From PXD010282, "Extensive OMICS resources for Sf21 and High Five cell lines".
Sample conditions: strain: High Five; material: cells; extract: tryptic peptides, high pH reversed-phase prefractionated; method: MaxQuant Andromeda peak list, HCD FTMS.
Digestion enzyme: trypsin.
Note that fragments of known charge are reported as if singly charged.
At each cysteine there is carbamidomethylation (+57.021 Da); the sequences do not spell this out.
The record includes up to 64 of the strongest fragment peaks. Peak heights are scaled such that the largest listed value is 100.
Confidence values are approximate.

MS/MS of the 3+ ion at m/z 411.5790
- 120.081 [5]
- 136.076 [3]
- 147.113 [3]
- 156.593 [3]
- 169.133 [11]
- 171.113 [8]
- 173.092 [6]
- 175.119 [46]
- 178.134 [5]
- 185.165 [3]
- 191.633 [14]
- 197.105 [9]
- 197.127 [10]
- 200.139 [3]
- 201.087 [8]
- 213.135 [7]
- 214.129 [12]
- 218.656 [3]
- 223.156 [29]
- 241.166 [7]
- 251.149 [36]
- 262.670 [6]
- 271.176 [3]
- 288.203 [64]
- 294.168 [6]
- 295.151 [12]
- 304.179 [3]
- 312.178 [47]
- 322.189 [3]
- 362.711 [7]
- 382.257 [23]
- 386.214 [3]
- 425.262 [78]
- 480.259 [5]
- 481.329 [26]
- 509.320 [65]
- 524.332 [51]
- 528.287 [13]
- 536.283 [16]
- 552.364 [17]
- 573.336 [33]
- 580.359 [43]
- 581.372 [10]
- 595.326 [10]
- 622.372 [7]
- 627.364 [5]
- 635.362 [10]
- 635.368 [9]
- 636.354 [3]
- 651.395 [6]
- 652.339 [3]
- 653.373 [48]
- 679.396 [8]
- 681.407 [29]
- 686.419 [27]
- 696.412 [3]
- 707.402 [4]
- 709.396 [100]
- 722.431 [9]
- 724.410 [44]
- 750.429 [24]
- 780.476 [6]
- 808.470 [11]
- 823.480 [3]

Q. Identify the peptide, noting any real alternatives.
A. GRPVVAEVIHR
Confidence: 99%

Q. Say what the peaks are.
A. 175.119 [y(1)]; 312.178 [y(2)]; 156.593 [y(2)++]; 425.262 [y(3)]; 213.135 [y(3)++]; 524.332 [y(4)]; 262.670 [y(4)++]; 653.373 [y(5)]; 724.410 [y(6)]; 362.711 [y(6)++]; 823.480 [y(7)]; 214.129 [b(2)]; 509.320 [b(5)]; 580.359 [b(6)]; 709.396 [b(7)]; 808.470 [b(8)]; 294.168 [y(2)-H2O]; 295.151 [y(2)-NH3]; 635.362 [y(5)-H2O]; 197.105 [b(2)-NH3]; 552.364 [a(6)]; 681.407 [a(7)]; 780.476 [a(8)]; 169.133 [int. PV-CO]; 171.113 [int. VA]; 173.092 [int. AE-CO]; 197.127 [int. PV]; 201.087 [int. AE]; 223.156 [int. IH-CO]; 251.149 [int. IH]

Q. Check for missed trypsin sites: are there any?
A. Missed cleavages: none.

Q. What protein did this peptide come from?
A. Kanadaptin (LOC113502459, A0A7E5WHJ3, Trichoplusia ni), residues 323 to 333.